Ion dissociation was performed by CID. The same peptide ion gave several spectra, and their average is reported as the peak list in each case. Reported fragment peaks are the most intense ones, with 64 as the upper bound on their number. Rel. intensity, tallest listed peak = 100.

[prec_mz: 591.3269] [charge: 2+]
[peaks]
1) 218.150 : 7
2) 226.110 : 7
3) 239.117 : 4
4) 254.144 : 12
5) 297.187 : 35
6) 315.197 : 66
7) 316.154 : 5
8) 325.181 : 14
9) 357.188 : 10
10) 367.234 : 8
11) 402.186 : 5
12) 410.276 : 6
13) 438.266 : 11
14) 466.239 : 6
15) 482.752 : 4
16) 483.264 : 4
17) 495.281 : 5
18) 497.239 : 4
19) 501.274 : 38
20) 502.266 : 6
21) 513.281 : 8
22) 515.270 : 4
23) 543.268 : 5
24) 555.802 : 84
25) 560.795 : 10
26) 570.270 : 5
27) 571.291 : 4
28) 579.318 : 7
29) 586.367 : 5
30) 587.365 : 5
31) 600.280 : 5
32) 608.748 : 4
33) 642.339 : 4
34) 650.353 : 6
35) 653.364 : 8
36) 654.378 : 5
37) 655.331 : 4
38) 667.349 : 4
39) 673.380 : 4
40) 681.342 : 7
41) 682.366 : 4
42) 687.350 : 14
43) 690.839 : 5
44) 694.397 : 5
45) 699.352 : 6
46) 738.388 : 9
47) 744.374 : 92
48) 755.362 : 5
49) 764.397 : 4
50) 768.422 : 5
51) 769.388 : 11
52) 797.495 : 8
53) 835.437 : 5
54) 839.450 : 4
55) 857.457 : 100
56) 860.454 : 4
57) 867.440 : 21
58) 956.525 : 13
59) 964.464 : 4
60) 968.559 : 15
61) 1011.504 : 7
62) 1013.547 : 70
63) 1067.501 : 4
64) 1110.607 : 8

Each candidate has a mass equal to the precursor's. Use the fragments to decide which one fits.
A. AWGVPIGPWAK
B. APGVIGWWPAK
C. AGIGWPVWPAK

B, peptide APGVIGWWPAK.

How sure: 99%
What each peak is: {"y2": 218.150, "y3": 315.197, "y4": 501.274, "y5": 687.350, "y6": 744.374, "y7": 857.457, "y8": 956.525, "y9": 1013.547, "y10": 1110.607, "y10^2+": 555.802, "b3": 226.110, "b4": 325.181, "b5": 438.266, "b6": 495.281, "b8": 867.440, "y3-H2O": 297.187, "y4-H2O": 483.264, "a5": 410.276, "a8": 839.450, "int PGV": 254.144, "int IGW": 357.188, "int PGVI": 367.234, "int IGWW": 543.268}